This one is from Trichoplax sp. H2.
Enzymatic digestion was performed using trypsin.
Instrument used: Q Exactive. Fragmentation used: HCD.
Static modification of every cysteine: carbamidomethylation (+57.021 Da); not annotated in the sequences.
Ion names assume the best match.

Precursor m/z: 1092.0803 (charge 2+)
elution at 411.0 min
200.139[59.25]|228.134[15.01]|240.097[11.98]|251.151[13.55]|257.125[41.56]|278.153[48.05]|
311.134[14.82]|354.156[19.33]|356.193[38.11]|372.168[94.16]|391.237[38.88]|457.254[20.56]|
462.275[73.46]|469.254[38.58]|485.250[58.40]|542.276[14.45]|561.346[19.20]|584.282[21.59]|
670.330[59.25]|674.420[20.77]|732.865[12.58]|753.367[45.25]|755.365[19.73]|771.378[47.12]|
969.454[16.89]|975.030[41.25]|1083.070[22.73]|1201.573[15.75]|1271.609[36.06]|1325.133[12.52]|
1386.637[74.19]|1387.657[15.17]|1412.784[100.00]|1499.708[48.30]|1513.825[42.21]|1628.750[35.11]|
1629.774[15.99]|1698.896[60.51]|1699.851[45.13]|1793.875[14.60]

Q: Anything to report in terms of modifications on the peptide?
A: None.

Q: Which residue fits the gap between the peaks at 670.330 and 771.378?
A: The step is 101.048; threonine (T) has residue mass 101.048 and matches it.

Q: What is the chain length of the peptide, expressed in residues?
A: The peptide has 20 residues.

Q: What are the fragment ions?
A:
| m/z | ion |
|---|---|
| 278.153 | y2 +MK |
| 391.237 | y3 +L |
| 462.275 | y4 +A |
| 561.346 | y5 +V |
| 674.420 | y6 +I |
| 1412.784 | y13 |
| 1513.825 | y14 +T |
| 1698.896 | y16 +GQ |
| 975.030 | y18++ +HL |
| 372.168 | b3 +FSH |
| 485.250 | b4 +L |
| 542.276 | b5 +G |
| 670.330 | b6 +Q |
| 771.378 | b7 +T |
| 755.365 | b14++ |
| 354.156 | b3-H2O |
| 753.367 | b7-H2O |
| 457.254 | a4 |
| 1083.070 | precursor-H2O++ |
| 251.151 | int HL |

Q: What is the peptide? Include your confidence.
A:
* FSHLGQTPQDIADVIVALMK | very strong